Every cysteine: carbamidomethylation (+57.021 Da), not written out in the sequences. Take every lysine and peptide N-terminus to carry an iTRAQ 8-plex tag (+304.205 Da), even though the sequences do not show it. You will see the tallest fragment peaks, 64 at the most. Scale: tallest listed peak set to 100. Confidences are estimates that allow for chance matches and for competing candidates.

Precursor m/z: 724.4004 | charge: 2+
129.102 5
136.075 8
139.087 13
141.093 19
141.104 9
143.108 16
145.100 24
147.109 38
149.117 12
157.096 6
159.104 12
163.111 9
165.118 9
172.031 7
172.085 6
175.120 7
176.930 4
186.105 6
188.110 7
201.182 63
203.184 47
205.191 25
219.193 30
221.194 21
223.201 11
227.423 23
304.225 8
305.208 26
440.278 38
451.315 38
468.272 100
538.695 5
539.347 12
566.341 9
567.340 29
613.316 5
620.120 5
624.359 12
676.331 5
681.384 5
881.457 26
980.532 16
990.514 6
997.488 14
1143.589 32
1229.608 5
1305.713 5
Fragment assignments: y1+ at 451.315 | y2+ at 566.341 | y6+ at 881.457 | y7+ at 980.532 | b1+ at 468.272 | b2+ at 567.340 | b3+ at 624.359 | b4+ at 681.384 | b7+ at 997.488 | a1+ at 440.278 | a2+ at 539.347 | immonium Y at 136.075 | tag ion at 305.208
Top hit: YVGGSNDK
Est. probability: 99%
Also possible: -
Modifications: only the fixed ones; Formula: C49[13C]14H102N16[15N]2O20; Theoretical neutral mass: 1446.7928 Da; Mass error: -4.5 ppm; Intensity explained: 40%; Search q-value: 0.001; Taxon: Capra hircus; Observed mass: 1446.786 Da

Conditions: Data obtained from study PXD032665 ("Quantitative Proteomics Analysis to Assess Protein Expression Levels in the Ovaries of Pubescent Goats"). This sample is of Capra hircus origin. Sample details: strain: Anhui white goat; material: ovary; itraq mix: prepubertal and pubertal ovaries. Enzymatic digestion was performed using trypsin. The peptides were measured on Q Exactive HF.